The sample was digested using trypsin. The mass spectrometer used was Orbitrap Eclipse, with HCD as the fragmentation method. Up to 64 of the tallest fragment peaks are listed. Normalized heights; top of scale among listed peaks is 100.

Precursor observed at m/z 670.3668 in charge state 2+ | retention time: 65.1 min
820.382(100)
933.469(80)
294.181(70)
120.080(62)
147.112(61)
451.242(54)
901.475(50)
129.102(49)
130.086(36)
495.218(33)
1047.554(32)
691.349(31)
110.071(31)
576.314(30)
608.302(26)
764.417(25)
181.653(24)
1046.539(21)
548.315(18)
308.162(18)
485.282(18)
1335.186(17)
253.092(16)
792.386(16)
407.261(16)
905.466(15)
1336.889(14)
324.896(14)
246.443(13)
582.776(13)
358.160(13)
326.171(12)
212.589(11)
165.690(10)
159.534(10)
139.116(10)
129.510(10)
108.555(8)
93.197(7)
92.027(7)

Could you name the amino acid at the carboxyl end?
K = lysine.

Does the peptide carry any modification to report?
Yes, this peptide carries cyclisation to pyroglutamate on the N-terminus.

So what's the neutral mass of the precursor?
1338.719 Da, found by subtracting 1.00728 from the m/z and multiplying the difference by 2.

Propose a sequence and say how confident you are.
{"[-17.0265]-QTLIHDELLFK": "secure"}

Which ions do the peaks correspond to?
{"110.071": "Imm-H", "120.080": "Imm-F", "129.102": "y1-H2O", "130.086": "y1-NH3", "147.112": "y1", "253.092": "internal HD", "294.181": "y2", "308.162": "b3-H2O", "326.171": "b3", "358.160": "internal DEL", "407.261": "y3", "451.242": "y7^2", "495.218": "internal IHDE", "548.315": "a5", "576.314": "b5", "691.349": "b6", "764.417": "y6", "792.386": "a7", "820.382": "b7", "901.475": "y7", "905.466": "a8", "933.469": "b8", "1046.539": "b9"}

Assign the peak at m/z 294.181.
m/z 294.181: y2, the last 2 residues (FK), charge 1+.

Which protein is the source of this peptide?
Serine/threonine-protein phosphatase (AT9943_LOCUS11533, A0A7G2EP35), residues 523 to 533; it is shared, with other genes numbering 2.